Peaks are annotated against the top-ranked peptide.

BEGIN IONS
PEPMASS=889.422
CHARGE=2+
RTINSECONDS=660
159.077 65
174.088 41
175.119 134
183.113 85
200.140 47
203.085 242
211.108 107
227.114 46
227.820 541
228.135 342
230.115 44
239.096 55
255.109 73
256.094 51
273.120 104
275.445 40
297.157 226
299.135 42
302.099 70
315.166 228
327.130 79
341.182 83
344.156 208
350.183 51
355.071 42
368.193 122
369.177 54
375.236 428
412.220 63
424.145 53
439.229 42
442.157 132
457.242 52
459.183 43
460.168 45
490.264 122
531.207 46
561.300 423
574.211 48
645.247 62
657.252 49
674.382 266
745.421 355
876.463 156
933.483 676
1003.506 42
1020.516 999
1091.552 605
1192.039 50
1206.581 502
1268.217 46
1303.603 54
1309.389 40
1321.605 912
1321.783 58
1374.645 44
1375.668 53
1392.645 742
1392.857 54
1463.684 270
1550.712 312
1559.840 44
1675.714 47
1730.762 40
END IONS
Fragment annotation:
175.119 → y1+
375.236 → y3+
490.264 → y4+
561.300 → y5+
674.382 → y6+
745.421 → y7+
876.463 → y8+
933.483 → y9+
1020.516 → y10+
1091.552 → y11+
1206.581 → y12+
1321.605 → y13+
1392.645 → y14+
1463.684 → y15+
1550.712 → y16+
228.135 → b2+
315.166 → b3+
457.242 → b5+
1303.603 → y13-H2O+
1374.645 → y14-H2O+
211.108 → b2-NH3+
297.157 → b3-H2O+
368.193 → b4-H2O+
369.177 → b4-NH3+
439.229 → b5-H2O+
200.140 → a2+
159.077 → internal SA
203.085 → internal MA
230.115 → internal SAA
255.109 → internal NSA-H2O
273.120 → internal NSA
302.099 → internal ADD
344.156 → internal NSAA
ID: INSAADDASGMAIADSLR
Confidence: firm
Runners-up: none found
Modified residues: none
Calculated mass: 1776.8312 Da
Residues the ladder does not order: I1-N2, S16-L17

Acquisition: Proteolytic enzyme: trypsin. Analysis was carried out on Orbitrap Exploris 240.